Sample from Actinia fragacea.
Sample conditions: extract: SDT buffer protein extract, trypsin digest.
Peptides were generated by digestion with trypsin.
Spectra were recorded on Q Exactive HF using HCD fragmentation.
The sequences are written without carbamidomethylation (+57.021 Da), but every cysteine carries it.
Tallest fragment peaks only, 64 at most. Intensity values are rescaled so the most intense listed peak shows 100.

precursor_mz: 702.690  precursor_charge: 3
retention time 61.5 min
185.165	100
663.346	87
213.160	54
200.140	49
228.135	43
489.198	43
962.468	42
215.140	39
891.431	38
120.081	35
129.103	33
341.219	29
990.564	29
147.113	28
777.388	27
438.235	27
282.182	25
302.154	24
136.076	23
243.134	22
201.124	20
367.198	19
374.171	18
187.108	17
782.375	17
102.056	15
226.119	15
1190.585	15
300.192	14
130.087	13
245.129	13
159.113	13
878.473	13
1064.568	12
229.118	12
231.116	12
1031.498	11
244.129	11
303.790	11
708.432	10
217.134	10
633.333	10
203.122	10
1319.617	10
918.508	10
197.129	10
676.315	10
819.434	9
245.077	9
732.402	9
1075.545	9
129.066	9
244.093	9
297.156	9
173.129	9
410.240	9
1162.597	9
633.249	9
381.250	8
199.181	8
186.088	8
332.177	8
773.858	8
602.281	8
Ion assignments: 102.06 = E immonium, 120.08 = F immonium, 129.07 = int(AG), 129.10 = y1-H2O, 130.09 = y1-NH3, 136.08 = Y immonium, 147.11 = y1, 159.11 = int(SV-CO), 173.13 = int(IS-CO), 185.17 = a2, 186.09 = int(AN), 187.11 = int(SV), 201.12 = int(IS), 213.16 = b2, 217.13 = int(PF-CO), 226.12 = int(PQ), 229.12 = int(DL), 244.13 = int(SVG), 245.08 = int(ED), 245.13 = int(PF), 282.18 = b3-H2O, 297.16 = int(PQA), 300.19 = b3, 332.18 = y6(2+), 367.20 = y3, 374.17 = int(PFE), 381.25 = b4-H2O, 438.24 = y4, 489.20 = int(PFED), 602.28 = int(PFEDL), 663.35 = y6, 773.86 = y14-NH3(2+), 777.39 = y7, 782.38 = y14(2+), 891.43 = y8, 962.47 = y9, 1031.50 = b10, 1075.55 = y10, 1190.59 = y11, 1319.62 = y12
Assignment: VISVGSPFEDLANNPQAGYK
Probability: 99%
Modifications: none | Chemical formula: C94H144N24O31 | Monoisotopic mass: 2105.0429 Da | Order not shown by the fragments: V1-I2, V4-S6, P7-F8, P15-Q16, G18-Y19